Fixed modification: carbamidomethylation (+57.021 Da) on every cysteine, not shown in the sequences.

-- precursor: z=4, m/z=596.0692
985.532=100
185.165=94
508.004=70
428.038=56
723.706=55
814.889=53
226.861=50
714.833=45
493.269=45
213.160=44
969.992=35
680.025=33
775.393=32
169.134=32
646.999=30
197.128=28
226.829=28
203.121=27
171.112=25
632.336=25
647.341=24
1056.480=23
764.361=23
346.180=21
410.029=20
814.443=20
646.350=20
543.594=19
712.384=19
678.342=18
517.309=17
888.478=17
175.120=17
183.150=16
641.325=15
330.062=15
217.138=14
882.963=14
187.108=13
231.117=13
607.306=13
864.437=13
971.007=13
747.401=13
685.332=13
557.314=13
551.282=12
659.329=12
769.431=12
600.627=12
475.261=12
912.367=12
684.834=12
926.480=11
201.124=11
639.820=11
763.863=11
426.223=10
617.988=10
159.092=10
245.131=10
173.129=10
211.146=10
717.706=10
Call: VLMVSSHTQDGLKPLEEALTGR, almost certain
PTMs: none; Theoretical neutral mass: 2380.2420 Da; Error: +2.4 ppm; Intensity explained: 49%; Bonds covered: 13 of 21; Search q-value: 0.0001; Source protein: Small ribosomal subunit biogenesis GTPase RsgA (rsgA, Q8XDP1); Location: 187-208; Protein's organism: Escherichia coli; Measured neutral mass: 2380.248 Da; Order taken from the database: V1-L2, T8-L12, A18-G21
Fragment matches: 171.11: internal-GL | 175.12: y1 | 183.15: internal-PL-28 | 185.17: a2 | 187.11: internal-VS | 203.12: internal-MV-28 | 211.15: internal-PL | 213.16: b2 | 217.14: internal-LM-28 | 231.12: internal-MV | 245.13: internal-LM | 493.27: y9^2+ | 517.31: y5 | 557.31: y10^2+ | 617.99: y17^3+ | 646.35: y6 | 647.00: y18^3+ | 680.03: y19^3+ | 723.71: y20^3+ | 747.40: b14^2+ | 775.39: y7 | 814.44: y15^2+ | 882.96: y16^2+ | 888.48: y8 | 926.48: y17^2+ | 969.99: y18^2+ | 985.53: y9

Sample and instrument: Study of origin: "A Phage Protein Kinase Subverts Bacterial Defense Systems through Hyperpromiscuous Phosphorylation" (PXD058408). Sample: Escherichia coli. Recorded for this sample: material: cells. Proteins were subjected to digestion with trypsin. Precursors were fragmented using HCD.